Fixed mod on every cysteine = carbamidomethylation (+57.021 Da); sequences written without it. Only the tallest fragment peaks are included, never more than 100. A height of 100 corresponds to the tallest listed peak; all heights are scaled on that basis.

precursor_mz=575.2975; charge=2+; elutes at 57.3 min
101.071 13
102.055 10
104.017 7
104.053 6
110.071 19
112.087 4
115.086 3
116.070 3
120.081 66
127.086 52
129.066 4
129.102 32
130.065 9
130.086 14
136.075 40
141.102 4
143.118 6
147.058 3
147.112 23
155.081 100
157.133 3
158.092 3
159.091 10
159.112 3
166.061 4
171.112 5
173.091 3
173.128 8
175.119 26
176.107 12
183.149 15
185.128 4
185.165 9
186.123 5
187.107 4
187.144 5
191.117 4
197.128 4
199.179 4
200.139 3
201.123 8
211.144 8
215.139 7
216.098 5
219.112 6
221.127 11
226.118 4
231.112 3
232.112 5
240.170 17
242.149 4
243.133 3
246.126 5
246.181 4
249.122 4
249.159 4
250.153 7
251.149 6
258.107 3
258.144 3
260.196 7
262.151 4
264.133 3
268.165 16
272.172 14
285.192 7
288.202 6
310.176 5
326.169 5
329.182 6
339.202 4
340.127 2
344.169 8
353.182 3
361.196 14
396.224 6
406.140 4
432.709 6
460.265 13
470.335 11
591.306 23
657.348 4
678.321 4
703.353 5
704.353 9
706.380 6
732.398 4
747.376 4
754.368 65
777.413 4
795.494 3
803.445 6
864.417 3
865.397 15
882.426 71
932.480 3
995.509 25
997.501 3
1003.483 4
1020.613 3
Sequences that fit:
- GPIQYMVWR, 0.99
Modifications: none
Calculated monoisotopic mass: 1148.5801 Da
Bond coverage: 7 of 8
From protein: E3 ubiquitin-protein ligase TRIM69 (TRIM69, Q86WT6)
Fragment ions:
immonium Q	101.071
immonium M	104.053
immonium R-NH3	112.087
a2+	127.086
immonium Y	136.075
b2+	155.081
y1-NH3+	158.092
immonium W	159.091
y1+	175.119
internal PI-CO	183.149
internal PI	211.144
a3+	240.170
internal IQ	242.149
b3-H2O+	250.153
b3+	268.165
internal PIQ	339.202
y2-NH3+	344.169
y2+	361.196
b4+	396.224
y3+	460.265
y4+	591.306
y5+	754.368
y6-NH3+	865.397
y6+	882.426
y7+	995.509

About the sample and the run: Sample: Homo sapiens. Proteolysis: trypsin. The method of fragmentation was HCD.